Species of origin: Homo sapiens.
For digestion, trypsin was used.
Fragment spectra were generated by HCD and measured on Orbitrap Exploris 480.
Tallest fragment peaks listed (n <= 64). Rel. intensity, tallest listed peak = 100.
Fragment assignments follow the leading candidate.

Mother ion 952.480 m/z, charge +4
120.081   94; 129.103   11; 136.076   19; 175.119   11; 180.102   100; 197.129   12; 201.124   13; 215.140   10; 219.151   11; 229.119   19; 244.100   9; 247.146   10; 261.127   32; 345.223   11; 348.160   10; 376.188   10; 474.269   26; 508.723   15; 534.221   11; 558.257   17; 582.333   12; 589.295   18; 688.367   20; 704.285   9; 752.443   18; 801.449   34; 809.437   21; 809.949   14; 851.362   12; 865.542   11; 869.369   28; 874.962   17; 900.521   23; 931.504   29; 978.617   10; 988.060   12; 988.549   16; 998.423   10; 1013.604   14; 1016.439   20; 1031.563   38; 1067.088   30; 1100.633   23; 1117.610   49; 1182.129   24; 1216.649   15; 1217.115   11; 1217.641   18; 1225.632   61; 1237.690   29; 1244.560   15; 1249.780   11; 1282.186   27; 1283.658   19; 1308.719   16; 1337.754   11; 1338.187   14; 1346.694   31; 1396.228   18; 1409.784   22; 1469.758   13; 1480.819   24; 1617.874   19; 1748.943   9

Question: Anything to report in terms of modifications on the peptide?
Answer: Yes, the following: oxidation on M2.

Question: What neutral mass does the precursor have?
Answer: Neutral mass: 3805.891 Da; formula: (m/z − 1.00728) × 4.

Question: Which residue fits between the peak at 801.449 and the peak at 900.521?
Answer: A difference of 99.072 is observed; it matches valine (V), residue mass 99.068.

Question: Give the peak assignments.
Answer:
175.119  y1
345.223  y3
474.269  y4
589.295  y5
688.367  y6
801.449  y7
900.521  y8
1013.604  y9
1100.633  y10
1237.690  y11
1308.719  y12
1409.784  y13
1480.819  y14
1617.874  y15
809.437  y15(2+)
1748.943  y16
874.962  y16(2+)
931.504  y17(2+)
988.060  y18(2+)
1031.563  y19(2+)
1067.088  y20(2+)
1117.610  y21(2+)
1182.129  y22(2+)
1225.632  y23(2+)
1282.186  y24(2+)
1346.694  y25(2+)
1396.228  y26(2+)
1469.758  y27(2+)
261.127  b2
348.160  b3
534.221  b5
869.369  b8
1016.439  b9
1244.560  b11
1216.649  y23-H2O(2+)
1217.115  y23-NH3(2+)
1338.187  y25-NH3(2+)
197.129  b2-CH4SO
704.285  b7-H2O
851.362  b8-H2O
998.423  b9-H2O
201.124  LS internal
219.151  FV-CO internal
229.119  VE internal
247.146  FV internal
376.188  FVE internal
120.081  imm. F

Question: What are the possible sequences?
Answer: IM(ox)SGESTFFVELSETASILMHATAHSLVLVDELGR
Estimated confidence: firm